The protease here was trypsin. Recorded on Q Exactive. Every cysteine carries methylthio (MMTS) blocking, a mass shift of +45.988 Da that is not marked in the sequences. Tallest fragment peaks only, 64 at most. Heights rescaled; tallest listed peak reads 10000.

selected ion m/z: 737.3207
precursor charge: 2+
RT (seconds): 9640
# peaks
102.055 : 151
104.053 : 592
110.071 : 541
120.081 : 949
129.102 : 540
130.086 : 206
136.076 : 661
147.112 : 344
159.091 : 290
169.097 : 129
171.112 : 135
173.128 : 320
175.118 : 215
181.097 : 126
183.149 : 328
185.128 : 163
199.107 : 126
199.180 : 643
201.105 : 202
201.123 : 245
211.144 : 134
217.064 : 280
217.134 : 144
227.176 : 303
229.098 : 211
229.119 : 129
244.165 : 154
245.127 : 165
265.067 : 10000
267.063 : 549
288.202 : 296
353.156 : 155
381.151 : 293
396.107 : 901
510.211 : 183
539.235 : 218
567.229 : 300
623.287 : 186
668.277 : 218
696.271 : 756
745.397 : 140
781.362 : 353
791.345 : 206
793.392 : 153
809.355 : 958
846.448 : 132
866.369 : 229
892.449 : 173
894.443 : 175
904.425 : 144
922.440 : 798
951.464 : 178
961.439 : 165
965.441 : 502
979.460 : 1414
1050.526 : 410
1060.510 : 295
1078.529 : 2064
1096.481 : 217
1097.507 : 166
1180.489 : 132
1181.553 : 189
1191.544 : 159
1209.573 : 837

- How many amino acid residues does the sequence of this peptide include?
  Peptide length = 13 residues.

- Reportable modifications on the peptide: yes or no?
  No, none to report.

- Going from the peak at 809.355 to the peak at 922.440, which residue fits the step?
  Spacing 113.085 -> leucine or isoleucine (L/I), residue mass 113.084.

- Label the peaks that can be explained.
  102.055 immonium E; 104.053 immonium M; 110.071 immonium H; 159.091 immonium W; 171.112 int LG; 199.180 int IL-CO; 201.105 int MP-CO; 227.176 int IL; 229.098 int MP; 265.067 y2+; 353.156 a4+; 381.151 b4+; 396.107 y3+; 510.211 int EGHW; 539.235 a5+; 567.229 b5+; 668.277 a6+; 696.271 b6+; 781.362 a7+; 791.345 b7-H2O+; 809.355 b7+; 894.443 a8+; 904.425 b8-H2O+; 922.440 b8+; 951.464 a9+; 979.460 b9+; 1060.510 b10-H2O+; 1078.529 b10+; 1209.573 b11+

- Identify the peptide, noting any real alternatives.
  GEGHWEILGVMPC (0.99)

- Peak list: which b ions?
  b4, b5, b6, b7, b8, b9, b10 and b11.

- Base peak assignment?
  The ion y2+ gives the peak at m/z 265.067; it corresponds to the last 2 residues (PC), charge 1+.

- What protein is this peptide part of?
  Plasma membrane ATPase 1 (PMA1, P05030), residues 520 to 532 (other genes whose proteins hold it: 1).

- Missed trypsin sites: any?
  The peptide contains none.